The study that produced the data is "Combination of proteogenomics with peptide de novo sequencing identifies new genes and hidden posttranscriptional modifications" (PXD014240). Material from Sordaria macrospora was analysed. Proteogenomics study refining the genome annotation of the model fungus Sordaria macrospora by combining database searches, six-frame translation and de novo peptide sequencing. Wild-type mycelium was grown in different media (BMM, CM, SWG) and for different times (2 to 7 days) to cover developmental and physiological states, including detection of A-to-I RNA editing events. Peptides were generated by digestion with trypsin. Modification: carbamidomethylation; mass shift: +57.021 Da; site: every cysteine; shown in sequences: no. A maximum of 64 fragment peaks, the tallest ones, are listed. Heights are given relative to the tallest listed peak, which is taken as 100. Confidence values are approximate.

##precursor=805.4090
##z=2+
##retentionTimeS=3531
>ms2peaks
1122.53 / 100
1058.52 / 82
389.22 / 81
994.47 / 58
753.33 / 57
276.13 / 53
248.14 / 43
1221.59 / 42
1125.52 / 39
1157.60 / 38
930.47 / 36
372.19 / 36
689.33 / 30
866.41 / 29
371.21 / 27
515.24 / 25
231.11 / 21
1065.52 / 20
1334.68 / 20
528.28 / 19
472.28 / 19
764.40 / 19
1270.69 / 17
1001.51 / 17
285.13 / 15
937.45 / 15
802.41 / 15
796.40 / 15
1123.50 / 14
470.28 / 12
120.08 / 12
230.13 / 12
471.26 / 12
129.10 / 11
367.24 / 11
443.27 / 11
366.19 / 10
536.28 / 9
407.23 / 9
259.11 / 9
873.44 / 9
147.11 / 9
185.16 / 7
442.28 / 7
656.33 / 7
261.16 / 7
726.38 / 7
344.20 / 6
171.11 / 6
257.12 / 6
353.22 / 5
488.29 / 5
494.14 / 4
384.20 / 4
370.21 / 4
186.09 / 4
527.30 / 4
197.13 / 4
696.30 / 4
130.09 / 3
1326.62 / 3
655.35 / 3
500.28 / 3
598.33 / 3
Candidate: QFLVGAGAIGCEM(ox)LK
Posterior probability: 0.99
Mods: oxidation on M13
Molecular formula: C70H116N18O21S2
Error: +1.9 ppm
Explained intensity: 79%
Bond coverage: 11 of 14
Measured neutral mass: 1608.803 Da
Interpreted peaks: imm. F (120.08) | y1-H2O (129.10) | y1-NH3 (130.09) | y1 (147.11) | internal-IG (171.11) | internal-GAG (186.09) | a2 (248.14) | internal-GAGA (257.12) | b2-NH3 (259.11) | internal-FL (261.16) | b2 (276.13) | b3-H2O (371.21) | b3-NH3 (372.19) | b3 (389.22) | y3 (407.23) | b4-H2O (470.28) | b4-NH3 (471.26) | y4-CH4SO (472.28) | b4 (488.29) | internal-GCEM(ox) (494.14) | b5-H2O (527.30) | b5-NH3 (528.28) | y4 (536.28) | b6-H2O (598.33) | b7-H2O (655.35) | b7-NH3 (656.33) | y6-CH4SO (689.33) | y5 (696.30) | y6 (753.33) | p-H2O 2+ (796.40) | y7-CH4SO (802.41) | y7 (866.41) | y9-CH4SO (930.47) | y8 (937.45) | y9 (994.47) | y10-CH4SO (1001.51) | y11-CH4SO (1058.52) | y11 (1122.53) | y12-CH4SO (1157.60) | y12 (1221.59) | y13-CH4SO (1270.69) | y13 (1334.68)